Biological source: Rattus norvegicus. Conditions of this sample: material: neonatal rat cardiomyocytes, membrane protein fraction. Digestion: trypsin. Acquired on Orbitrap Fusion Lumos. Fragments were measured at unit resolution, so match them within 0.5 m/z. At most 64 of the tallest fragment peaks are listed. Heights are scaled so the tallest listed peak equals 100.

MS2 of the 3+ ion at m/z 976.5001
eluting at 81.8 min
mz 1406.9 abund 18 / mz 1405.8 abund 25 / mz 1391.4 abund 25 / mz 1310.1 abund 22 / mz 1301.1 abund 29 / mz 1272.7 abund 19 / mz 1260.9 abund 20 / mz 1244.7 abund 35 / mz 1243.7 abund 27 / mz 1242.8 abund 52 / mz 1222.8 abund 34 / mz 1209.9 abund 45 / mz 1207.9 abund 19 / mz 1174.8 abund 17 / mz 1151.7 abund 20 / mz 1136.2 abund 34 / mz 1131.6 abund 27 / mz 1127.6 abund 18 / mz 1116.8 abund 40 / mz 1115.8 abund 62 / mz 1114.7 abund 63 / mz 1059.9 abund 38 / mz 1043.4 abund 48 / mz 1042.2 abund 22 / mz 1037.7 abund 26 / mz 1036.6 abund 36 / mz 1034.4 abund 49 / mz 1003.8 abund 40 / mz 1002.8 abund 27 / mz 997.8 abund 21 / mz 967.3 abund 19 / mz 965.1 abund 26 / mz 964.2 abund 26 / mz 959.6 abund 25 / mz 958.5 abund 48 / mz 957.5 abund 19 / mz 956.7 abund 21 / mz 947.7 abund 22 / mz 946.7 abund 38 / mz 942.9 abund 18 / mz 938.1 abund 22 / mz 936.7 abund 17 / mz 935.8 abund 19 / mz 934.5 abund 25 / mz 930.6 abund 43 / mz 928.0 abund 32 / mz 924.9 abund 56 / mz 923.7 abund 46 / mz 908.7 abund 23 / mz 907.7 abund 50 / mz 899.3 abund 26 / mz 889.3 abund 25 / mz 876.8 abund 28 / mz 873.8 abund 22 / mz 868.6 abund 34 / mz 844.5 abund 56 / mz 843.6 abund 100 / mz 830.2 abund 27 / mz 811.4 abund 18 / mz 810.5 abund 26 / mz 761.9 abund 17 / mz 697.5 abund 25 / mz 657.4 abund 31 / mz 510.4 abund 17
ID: KEEPNVLLLDAGDQYQGTIWFTVYK
Probability correct: 99%
Formula: C136H203N31O41
Monoisotopic mass: 2926.4753 Da
Intensity explained: 45%
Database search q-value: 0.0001
Measured neutral mass: 2926.478 Da
Stretches of unproven order: K1-V6, A11-Q14, G17-T18, T22-V23, Y24-K25
Peaks accounted for:
510.4	y4
657.4	y5
697.5	b6
761.9	b14^2
810.5	b7
843.6	y6 or b15^2
889.3	y15^2
907.7	b16^2
923.7	b8
946.7	y16^2
956.7	y7
1036.6	b9
1037.7	b9 isotope
1043.4	b19^2
1059.9	y18^2
1114.7	y9
1136.2	b20^2
1151.7	b10
1209.9	b21^2
1222.8	b11 or y21^2
1242.8	y10
1243.7	y10 isotope
1310.1	b23^2
1391.4	b24^2 or y24-18^2
1405.8	y11
1406.9	y11 isotope